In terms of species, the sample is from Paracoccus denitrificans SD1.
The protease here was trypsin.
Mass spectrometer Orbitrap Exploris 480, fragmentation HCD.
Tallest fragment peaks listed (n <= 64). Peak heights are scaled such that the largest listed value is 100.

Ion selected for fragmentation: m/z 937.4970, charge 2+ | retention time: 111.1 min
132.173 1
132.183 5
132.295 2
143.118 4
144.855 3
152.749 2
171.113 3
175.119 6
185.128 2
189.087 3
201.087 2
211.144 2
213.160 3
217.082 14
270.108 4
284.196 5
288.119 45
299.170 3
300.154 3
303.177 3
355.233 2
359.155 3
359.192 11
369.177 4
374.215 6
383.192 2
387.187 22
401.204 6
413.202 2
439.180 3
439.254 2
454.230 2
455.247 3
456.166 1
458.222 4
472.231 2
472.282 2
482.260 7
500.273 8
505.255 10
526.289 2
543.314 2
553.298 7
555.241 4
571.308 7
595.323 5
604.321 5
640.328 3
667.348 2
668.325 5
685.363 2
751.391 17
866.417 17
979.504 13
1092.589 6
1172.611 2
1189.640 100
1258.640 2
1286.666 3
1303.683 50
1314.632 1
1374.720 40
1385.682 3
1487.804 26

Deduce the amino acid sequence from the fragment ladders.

The precursor is at m/z 937.4970, its charge is 2+, and its neutral mass is 1872.979 Da.

The y series is read from the C-terminus and starts from water plus a proton (19.018):
y1 175.119: +156.101 = R
y2 303.177: +128.058 = Q
y3 374.215: +71.038 = A
y4 505.255: +131.040 = M
y5 604.321: +99.066 = V
y6 751.391: +147.070 = F
y7 866.417: +115.026 = D
y8 979.504: +113.087 = L/I
y9 1092.589: +113.085 = L/I
y10 1189.640: +97.051 = P
y11 1303.683: +114.043 = N
y12 1374.720: +71.037 = A
y13 1487.804: +113.084 = L/I
Final y -> MH+: 386.18 = a gap (residues unknown)

b ions read from the N-terminal end; the starting point is a proton (1.007):
b2 217.082: +216.075 = tentatively C + L/I, or D + T, or E + S, order unknown
b3 288.119: +71.037 = A
b4 387.187: +99.068 = V
b5 500.273: +113.086 = L/I
b6 571.308: +71.035 = A

These steps get as far as [gap 216.075]AVLANPLLDFVMAQR, leaving the gaps open. Mass does not tell L from I, so L stands for either.

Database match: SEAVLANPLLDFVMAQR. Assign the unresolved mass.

SE weighs 216.075, for the gap of 216.075.
The whole peptide comes to 1872.977 Da, against 1872.979 measured.

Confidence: secure, 99%
Marked peaks:
* 143.118 = internal AV-CO
* 171.113 = internal AV
* 175.119 = y1
* 185.128 = internal LA
* 189.087 = a2
* 201.087 = internal EA
* 211.144 = internal PL
* 213.160 = internal VL
* 217.082 = b2
* 270.108 = b3-H2O
* 284.196 = internal AVL
* 288.119 = b3
* 299.170 = internal LAN
* 300.154 = internal EAV
* 303.177 = y2
* 355.233 = internal AVLA
* 359.192 = a4
* 369.177 = b4-H2O
* 374.215 = y3
* 387.187 = b4
* 439.254 = internal PLLD
* 482.260 = b5-H2O
* 500.273 = b5
* 505.255 = y4
* 543.314 = a6
* 553.298 = b6-H2O
* 571.308 = b6
* 595.323 = y10(2+)
* 604.321 = y5
* 668.325 = b7-NH3
* 751.391 = y6
* 866.417 = y7
* 979.504 = y8
* 1092.589 = y9
* 1172.611 = y10-NH3
* 1189.640 = y10
* 1286.666 = y11-NH3
* 1303.683 = y11
* 1374.720 = y12
* 1487.804 = y13